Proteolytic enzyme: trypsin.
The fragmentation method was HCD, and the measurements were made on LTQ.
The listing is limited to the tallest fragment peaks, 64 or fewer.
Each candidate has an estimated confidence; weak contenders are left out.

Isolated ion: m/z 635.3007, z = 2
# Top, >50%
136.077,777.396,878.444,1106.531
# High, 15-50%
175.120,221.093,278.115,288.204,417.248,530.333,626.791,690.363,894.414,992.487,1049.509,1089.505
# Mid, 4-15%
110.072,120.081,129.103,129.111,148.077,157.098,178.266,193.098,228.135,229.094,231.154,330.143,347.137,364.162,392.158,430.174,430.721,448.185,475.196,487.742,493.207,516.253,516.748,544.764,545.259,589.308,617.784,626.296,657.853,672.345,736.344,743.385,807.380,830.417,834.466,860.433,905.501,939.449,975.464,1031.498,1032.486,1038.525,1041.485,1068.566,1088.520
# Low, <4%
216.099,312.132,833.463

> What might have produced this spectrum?
YGGNTSC[Carbamidomethyl]IEIR 99%

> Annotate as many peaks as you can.
m/z 175.120: y1
m/z 288.204: y2
m/z 417.248: y3
m/z 530.333: y4
m/z 690.363: y5
m/z 777.396: y6
m/z 878.444: y7
m/z 992.487: y8
m/z 1049.509: y9
m/z 1106.531: y10
m/z 221.093: b2
m/z 278.115: b3
m/z 392.158: b4
m/z 493.207: b5
m/z 860.433: y7-H2O
m/z 430.721: y7-H2O^2
m/z 975.464: y8-NH3
m/z 487.742: y8-H2O^2
m/z 1031.498: y9-H2O
m/z 1032.486: y9-NH3
m/z 516.253: y9-H2O^2
m/z 516.748: y9-NH3^2
m/z 1088.520: y10-H2O
m/z 1089.505: y10-NH3
m/z 544.764: y10-H2O^2
m/z 545.259: y10-NH3^2
m/z 475.196: b5-H2O
m/z 193.098: a2
m/z 364.162: a4
m/z 626.296: p-H2O^2
m/z 626.791: p-NH3^2
m/z 216.099: internal NT
m/z 229.094: internal GGN
m/z 330.143: internal GGNT
m/z 136.077: imm(Y)

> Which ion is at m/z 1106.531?
m/z 1106.531 is identified as y10, representing the last 10 residues (GGNTSCIEIR), charge 1+.

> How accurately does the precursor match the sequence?
Against the calculated m/z of 635.2982, the error is +3.9 ppm.

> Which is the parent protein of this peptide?
Hypothetical conserved protein (RHE_PE00054, Q2K048), residues 27 to 37.